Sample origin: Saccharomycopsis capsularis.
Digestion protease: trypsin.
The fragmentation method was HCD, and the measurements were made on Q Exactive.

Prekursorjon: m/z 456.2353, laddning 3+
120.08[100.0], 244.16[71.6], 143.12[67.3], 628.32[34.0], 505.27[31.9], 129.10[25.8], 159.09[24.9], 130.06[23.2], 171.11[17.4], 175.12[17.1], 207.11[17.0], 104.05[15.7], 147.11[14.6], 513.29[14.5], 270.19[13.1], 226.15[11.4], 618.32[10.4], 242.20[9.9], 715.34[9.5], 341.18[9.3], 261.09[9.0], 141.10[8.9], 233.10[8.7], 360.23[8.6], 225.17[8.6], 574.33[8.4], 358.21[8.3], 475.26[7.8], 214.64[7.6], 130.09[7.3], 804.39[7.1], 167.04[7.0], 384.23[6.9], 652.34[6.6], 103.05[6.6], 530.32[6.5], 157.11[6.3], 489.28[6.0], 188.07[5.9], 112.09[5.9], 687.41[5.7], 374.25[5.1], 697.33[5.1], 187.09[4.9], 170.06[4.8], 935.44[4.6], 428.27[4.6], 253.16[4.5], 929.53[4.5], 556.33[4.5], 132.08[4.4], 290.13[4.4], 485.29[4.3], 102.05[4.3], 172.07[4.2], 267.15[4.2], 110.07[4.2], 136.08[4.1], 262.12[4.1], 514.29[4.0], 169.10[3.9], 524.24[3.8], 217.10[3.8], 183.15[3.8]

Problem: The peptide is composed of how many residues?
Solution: Number of residues: 11.

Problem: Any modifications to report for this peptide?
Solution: None to report.

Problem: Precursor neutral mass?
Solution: From (m/z − 1.00728) × 3 we get 1365.684 Da.

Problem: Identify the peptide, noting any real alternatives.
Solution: RLWGDSFFNPK - confident, 99%

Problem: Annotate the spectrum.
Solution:
y1: 147.11
y2: 244.16
y3: 358.21
y4: 505.27
y5: 652.34
b2: 270.19
b4: 513.29
b5: 628.32
b6: 715.34
y1-H2O: 129.10
y1-NH3: 130.09
y2-H2O: 226.15
y3-NH3: 341.18
b2-NH3: 253.16
a2: 242.20
a3: 428.27
int. FN: 262.12
immonium R-NH3: 112.09
immonium F: 120.08
immonium W: 159.09

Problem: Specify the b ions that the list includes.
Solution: b2, b4, b5 and b6.

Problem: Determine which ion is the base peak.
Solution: m/z 120.08 is labelled immonium F, which refers to the immonium ion of phenylalanine.